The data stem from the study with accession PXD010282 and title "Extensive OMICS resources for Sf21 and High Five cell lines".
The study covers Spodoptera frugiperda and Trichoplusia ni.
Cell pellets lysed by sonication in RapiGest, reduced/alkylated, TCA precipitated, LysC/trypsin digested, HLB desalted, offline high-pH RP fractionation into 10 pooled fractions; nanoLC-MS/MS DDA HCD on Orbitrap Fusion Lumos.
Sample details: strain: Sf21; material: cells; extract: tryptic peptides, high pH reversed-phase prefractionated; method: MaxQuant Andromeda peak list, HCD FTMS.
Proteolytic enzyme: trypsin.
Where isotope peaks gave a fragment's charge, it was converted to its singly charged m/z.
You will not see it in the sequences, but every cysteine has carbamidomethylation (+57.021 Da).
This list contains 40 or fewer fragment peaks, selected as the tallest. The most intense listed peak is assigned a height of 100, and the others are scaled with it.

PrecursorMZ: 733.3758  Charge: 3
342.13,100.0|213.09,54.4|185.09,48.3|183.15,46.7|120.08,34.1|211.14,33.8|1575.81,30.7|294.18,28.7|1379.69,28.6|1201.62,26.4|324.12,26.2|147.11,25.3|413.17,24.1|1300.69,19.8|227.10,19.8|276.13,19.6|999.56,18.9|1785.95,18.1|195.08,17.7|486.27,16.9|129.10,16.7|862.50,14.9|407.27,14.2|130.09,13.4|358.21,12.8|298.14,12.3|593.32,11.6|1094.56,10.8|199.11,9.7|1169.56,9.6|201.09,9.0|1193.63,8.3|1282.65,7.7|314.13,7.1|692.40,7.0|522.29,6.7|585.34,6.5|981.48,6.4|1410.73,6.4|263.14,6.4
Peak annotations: y1 (147.11), y2 (294.18), y3 (407.27), y4 (522.29), y5 (593.32), y6 (692.40), y8 (862.50), y9 (999.56), y11 (1201.62), y12 (1300.69), y14 (1575.81), y16 (1785.95), b2 (213.09), b3 (342.13), b4 (413.17), y1-H2O (129.10), y1-NH3 (130.09), y13-H2O (1410.73), b2-H2O (195.08), b3-H2O (324.12), a2 (185.09), a3 (314.13), int(PI-CO) (183.15), int(PE-CO) (199.11), int(EA) (201.09), int(PI) (211.14), int(PE) (227.10), int(FQ) (276.13), int(PEA) (298.14), int(PIF) (358.21), int(PIFQ) (486.27), imm F (120.08)
Top candidate: DPEAPIFQVSDHGLVADLFK (confidence 99%)
Modifications: none
Molecular formula: C101H152N24O31
Theoretical neutral mass: 2197.1055 Da
Error: +0.0 ppm
Intensity explained: 90%
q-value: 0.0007
Precursor neutral mass: 2197.106 Da